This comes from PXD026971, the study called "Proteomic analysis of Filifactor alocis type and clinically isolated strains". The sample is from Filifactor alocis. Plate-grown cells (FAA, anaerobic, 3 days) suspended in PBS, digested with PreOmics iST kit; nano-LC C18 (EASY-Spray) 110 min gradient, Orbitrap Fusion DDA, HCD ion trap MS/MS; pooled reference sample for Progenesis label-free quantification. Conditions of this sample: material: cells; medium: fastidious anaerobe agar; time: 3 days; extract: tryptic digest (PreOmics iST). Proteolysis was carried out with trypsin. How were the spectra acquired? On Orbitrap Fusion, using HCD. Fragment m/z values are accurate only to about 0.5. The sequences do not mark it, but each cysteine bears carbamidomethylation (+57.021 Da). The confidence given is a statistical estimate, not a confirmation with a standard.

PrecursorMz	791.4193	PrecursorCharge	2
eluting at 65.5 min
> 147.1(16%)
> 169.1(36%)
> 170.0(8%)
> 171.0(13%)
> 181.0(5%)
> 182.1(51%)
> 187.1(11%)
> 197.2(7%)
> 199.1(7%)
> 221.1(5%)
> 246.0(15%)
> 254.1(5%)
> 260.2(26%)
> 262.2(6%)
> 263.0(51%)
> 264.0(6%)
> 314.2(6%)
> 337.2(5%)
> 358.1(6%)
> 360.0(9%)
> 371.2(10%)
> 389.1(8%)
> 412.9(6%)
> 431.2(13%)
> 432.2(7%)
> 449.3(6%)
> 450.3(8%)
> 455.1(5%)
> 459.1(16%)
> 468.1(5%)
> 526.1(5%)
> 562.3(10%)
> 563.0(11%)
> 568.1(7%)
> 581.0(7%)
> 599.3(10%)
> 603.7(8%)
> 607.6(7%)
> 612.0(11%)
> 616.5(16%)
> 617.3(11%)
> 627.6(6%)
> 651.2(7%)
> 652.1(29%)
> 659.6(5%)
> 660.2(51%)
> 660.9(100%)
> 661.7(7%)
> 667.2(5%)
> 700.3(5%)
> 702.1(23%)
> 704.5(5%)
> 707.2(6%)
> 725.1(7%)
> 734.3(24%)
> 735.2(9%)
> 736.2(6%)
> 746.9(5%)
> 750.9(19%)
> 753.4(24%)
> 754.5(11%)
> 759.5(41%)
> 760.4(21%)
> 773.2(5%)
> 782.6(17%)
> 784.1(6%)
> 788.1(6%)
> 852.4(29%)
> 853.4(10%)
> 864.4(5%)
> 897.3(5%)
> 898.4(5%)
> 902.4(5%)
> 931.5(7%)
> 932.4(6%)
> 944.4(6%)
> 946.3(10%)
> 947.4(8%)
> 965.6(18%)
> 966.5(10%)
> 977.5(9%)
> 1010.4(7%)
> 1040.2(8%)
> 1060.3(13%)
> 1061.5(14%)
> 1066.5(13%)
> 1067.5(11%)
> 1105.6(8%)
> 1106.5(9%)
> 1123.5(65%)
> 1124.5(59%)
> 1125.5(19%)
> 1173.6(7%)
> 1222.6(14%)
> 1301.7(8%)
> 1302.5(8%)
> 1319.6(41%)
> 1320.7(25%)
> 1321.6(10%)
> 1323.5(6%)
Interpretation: DM[+15.9949]PVGTIVHNIELK
Conf.: very high
Alternatives: none close
Modified residues: oxidation on M2
Precursor error: +0.5 ppm
Intensity explained: 39%
Cleavages seen: 11 of 13
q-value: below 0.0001
Precursor neutral mass: 1580.824 Da
Order not fixed by the main ion series: D1-M2, N10-I11
Peaks accounted for: 1123.5 y(10) | 660.2 y(12)++ | 263.0 b(2) | 1319.6 y(12) | 852.4 y(7) | 260.2 y(2) | 1320.7 y(12) iso1 | 753.4 y(6) | 965.6 y(8) | 782.6 p-H2O++ | 147.1 y(1) | 616.5 y(5) | 459.1 b(4) | 1222.6 y(11) | 1066.5 y(9) | 431.2 a(4) | 612.0 y(11)++ | 754.5 y(6) iso1 | 617.3 b(6) | 562.3 y(10)++ | 599.3 b(6)-H2O or y(5)-NH3 | 371.2 y(3)-H2O | 853.4 y(7) iso1 | 360.0 b(3) | 1106.5 y(10)-NH3 | 389.1 y(3) | 1301.7 y(12)-H2O | 1105.6 y(10)-H2O